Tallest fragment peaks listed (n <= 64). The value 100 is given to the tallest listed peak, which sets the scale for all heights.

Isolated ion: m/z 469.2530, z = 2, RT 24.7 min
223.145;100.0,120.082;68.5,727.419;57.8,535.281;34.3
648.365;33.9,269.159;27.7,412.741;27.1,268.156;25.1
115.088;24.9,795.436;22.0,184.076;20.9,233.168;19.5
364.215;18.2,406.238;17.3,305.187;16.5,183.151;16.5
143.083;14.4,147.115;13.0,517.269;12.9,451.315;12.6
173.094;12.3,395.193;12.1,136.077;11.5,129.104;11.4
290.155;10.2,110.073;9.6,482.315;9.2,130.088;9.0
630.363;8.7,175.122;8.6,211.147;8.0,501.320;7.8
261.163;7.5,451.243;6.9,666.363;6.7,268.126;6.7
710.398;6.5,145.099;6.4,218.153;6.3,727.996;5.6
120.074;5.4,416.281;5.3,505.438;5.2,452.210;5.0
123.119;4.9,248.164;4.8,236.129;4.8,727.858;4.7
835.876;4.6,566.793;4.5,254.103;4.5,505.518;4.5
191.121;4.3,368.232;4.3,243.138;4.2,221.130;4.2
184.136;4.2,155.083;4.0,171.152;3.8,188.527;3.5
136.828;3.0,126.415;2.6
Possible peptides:
1) AAFLETSAK	confident
Precursor mass error: -0.2 ppm
Share of listed intensity explained: 35%
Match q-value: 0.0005
Measured neutral mass: 936.491 Da
Residues the ladder does not order: none
What each peak is:
- a2, 115.09
- imm F, 120.08
- y1-H2O, 129.10
- y1-NH3, 130.09
- b2, 143.08
- y1, 147.12
- y2, 218.15
- b3, 290.16
- y3, 305.19
- y4, 406.24
- y5-H2O, 517.27
- y5, 535.28
- y6, 648.37
- y7, 795.44

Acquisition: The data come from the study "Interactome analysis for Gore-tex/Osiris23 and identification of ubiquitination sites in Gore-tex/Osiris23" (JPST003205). Source species: Drosophila melanogaster. Recorded for this sample: strain: Schneider 2 (S2) cells; material: cultured cells; medium: Sf-900II serum-free medium. Cleaved with trypsin.